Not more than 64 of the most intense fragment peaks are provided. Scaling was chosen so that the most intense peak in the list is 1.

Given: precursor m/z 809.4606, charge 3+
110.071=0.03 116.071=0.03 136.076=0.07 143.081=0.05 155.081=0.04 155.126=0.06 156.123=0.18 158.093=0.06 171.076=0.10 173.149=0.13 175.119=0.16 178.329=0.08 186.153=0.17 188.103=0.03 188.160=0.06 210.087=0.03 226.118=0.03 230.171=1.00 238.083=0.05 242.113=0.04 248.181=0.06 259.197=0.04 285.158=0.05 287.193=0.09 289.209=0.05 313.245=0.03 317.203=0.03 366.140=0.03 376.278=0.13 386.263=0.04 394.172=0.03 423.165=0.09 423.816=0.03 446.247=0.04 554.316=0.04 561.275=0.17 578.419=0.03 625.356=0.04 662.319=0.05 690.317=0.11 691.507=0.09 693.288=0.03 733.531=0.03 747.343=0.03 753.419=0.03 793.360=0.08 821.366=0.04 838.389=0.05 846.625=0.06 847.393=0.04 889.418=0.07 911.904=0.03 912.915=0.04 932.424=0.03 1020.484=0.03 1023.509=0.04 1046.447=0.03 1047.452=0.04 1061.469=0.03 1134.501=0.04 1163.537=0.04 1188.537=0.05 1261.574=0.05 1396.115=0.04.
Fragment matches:
y1	376.278
y2	733.531
y3	846.625
y3 2+	423.816
b1	317.203
b2	446.247
b3	561.275
b4	690.317
b5	821.366
a1	289.209
a4	662.319
a5	793.360
cleaved tag	230.171
Candidate peptides: {"(+229.16)-SEDEMK(+229.16)ASEDLK(+229.16)K(+229.16)": "near certain"}
Modifications: a TMT 6/10/11-plex tag on the N-terminus, a TMT 6/10/11-plex tag on K6, a TMT 6/10/11-plex tag on K12 and a TMT 6/10/11-plex tag on K13
Formula: C93[13C]16H184N20[15N]4O34S
Calculated monoisotopic mass: 2425.3546 Da
Mass error: +2.2 ppm
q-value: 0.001
From protein: Myoglobin (MB, P02144)
Position in protein: 52-64
Protein's organism: Homo sapiens
Precursor neutral mass: 2425.360 Da
Order not shown by the fragments: K6-D10

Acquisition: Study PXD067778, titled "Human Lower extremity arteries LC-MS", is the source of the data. Sampled organism(s): Homo sapiens. The study screens proteins in lower extremity arteries from patients with type 2 diabetes and from non-diabetic controls to find therapeutic targets for diabetic vascular complications. Three diabetic and three control artery samples, obtained at amputation, were labelled with a 6-plex TMT and measured together in repeated injections. The proteins had been digested by trypsin. The peptide ions were fragmented by HCD; the mass spectrometer was TripleTOF 5600.